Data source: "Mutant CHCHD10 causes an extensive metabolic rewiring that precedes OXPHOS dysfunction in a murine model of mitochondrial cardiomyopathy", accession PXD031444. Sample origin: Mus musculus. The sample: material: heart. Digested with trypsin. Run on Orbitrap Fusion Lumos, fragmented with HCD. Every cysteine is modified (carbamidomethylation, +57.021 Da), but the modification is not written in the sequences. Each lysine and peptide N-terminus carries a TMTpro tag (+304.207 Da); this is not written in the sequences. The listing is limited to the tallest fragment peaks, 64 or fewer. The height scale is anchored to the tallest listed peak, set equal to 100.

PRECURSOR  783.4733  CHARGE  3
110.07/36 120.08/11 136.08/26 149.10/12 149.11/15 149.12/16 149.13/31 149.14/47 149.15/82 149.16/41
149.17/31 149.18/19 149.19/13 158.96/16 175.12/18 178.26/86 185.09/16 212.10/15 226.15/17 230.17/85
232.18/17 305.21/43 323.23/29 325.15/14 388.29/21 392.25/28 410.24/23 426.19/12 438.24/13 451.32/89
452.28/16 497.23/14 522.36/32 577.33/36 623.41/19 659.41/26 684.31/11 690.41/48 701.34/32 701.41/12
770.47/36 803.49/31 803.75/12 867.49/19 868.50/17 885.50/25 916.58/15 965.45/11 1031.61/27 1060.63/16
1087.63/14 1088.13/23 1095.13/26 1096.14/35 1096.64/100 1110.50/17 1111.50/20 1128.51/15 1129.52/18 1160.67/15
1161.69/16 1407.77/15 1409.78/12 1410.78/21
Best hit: SANILLDKDFTAK (0.99)
Monoisotopic mass: 2347.3933 Da | Share of listed intensity explained: 28% | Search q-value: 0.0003 | From protein: Interleukin-1 receptor-associated kinase 4 (Irak4, Q8R4K2) | Location: 314-326 | Taxon: Mus musculus | Observed mass: 2347.398 Da | Residues the ladder does not order: A2-N3
Fragment matches: 451.32 (y1), 522.36 (y2), 623.41 (y3), 770.47 (y4), 885.50 (y5), 659.41 (y6^2), 392.25 (b1), 577.33 (b3), 690.41 (b4), 803.49 (b5), 916.58 (b6), 1031.61 (b7), 867.49 (y5-H2O), 120.08 (F immonium), 305.21 (cleaved tag)